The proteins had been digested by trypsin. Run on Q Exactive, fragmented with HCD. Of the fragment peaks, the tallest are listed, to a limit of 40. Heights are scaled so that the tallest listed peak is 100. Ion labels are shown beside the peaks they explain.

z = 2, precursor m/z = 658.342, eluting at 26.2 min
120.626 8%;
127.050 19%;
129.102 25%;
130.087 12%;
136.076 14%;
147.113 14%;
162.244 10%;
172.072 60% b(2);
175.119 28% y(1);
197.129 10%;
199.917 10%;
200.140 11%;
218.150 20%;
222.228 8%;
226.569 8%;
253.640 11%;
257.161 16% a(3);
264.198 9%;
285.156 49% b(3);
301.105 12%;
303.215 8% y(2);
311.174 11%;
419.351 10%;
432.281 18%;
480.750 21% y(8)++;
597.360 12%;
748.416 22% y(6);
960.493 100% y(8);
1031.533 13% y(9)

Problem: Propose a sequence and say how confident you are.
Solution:
#1 GNLAPDSC[+57.0215]VVKR (high)